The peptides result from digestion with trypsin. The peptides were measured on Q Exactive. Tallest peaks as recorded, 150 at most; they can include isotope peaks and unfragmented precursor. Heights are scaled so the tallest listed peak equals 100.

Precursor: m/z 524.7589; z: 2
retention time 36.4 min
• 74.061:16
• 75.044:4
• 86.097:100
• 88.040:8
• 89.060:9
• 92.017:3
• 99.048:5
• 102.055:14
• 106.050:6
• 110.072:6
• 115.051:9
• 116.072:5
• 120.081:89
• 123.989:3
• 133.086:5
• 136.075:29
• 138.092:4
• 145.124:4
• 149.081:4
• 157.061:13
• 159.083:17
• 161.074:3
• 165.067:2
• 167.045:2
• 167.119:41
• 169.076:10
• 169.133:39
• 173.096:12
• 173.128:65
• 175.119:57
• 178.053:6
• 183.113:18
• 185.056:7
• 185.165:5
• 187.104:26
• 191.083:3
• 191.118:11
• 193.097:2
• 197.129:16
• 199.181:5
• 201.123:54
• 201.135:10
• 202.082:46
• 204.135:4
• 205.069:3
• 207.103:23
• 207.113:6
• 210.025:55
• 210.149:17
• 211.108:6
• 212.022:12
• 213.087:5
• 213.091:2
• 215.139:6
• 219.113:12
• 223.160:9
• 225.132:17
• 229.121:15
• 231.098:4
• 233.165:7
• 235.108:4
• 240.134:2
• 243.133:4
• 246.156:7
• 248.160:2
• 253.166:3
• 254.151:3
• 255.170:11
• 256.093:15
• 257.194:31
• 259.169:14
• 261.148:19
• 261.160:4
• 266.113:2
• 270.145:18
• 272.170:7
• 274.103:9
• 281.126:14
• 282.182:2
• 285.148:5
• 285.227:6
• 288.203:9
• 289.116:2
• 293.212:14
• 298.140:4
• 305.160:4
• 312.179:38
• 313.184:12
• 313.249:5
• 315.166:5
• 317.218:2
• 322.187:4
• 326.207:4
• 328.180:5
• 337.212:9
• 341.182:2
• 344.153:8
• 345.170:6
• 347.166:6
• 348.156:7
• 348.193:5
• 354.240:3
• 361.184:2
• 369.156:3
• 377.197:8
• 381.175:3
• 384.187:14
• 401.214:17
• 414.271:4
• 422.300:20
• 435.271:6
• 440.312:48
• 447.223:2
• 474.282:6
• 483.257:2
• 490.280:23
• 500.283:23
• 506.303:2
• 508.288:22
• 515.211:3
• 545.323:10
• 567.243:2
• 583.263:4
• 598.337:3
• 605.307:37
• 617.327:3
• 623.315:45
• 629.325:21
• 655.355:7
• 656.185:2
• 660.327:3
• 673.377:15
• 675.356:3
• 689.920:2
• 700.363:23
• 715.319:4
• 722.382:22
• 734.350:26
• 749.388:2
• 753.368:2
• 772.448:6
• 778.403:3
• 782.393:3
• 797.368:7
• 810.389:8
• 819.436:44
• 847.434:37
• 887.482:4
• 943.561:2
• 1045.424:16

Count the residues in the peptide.
Its length is 9 residues.

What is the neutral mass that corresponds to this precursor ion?
In daltons, 1047.503, from (m/z − 1.00728) × 2.

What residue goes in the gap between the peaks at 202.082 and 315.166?
Observed 113.084, residue mass 113.084, matched to leucine or isoleucine (L/I).

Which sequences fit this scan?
{"SNLEDLMAR": "firm, 99%"}

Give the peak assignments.
86.10: Imm-L/I
88.04: Imm-D
102.06: Imm-E
175.12: y1
185.06: b2-NH3
202.08: b2
246.16: y2
298.14: b3-NH3
315.17: b3
377.20: y3
490.28: y4
605.31: y5
734.35: y6
847.43: y7

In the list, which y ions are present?
y1, y2, y3, y4, y5, y6 and y7.

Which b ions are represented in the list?
b2 and b3.

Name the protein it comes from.
THO complex subunit 5 (LOC112284712, A0A2K1KD30, Physcomitrium patens), residues 26 to 34.